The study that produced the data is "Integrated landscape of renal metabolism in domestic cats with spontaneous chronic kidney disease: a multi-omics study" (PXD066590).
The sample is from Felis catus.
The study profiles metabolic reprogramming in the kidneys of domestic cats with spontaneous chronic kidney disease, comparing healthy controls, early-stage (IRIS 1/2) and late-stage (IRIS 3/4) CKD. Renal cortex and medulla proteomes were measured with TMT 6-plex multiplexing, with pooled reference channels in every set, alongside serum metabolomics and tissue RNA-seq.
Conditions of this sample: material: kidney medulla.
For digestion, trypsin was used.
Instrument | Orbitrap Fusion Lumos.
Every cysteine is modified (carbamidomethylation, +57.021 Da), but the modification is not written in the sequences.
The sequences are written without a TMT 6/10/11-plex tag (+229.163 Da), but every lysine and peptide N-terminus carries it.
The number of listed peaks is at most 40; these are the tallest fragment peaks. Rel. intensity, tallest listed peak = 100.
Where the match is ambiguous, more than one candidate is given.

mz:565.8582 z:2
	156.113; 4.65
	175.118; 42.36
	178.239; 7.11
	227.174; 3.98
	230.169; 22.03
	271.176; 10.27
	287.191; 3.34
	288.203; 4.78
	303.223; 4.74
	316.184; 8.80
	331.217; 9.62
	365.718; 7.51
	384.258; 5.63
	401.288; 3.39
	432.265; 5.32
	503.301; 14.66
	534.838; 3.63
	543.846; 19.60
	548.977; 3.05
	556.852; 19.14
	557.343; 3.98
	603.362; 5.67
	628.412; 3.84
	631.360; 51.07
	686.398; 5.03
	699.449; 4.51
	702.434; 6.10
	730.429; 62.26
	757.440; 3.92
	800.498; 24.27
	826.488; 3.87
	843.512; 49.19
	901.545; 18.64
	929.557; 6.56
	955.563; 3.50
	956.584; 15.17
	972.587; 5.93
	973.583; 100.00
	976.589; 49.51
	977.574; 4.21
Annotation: y1 175.118 | y2 288.203 | y3 401.288 | y5 628.412 | y6 699.449 | y7 800.498 | b1 331.217 | b2 432.265 | b3 503.301 | b4 631.360 | b5 730.429 | b6 843.512 | y2-NH3 271.176 | y3-NH3 384.258 | b6-NH3 826.488 | a1 303.223 | a4 603.362 | a5 702.434 | parent-H2O^2 556.852 | parent-NH3^2 557.343 | int(LI) 227.174 | tag ion 230.169
Candidate peptides: {"TTAQVLIR": "99%"}
PTMs: only the fixed ones | Chemical formula: C47[13C]4H92N13[15N]O14 | Precursor error: -0.3 ppm | Intensity explained: 57% | Bonds covered: 7 of 7 | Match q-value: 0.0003 | Source protein: NADP-dependent oxidoreductase domain-containing protein (AKR1B1, A0ABI7WVV1) | Neutral mass: 1129.702 Da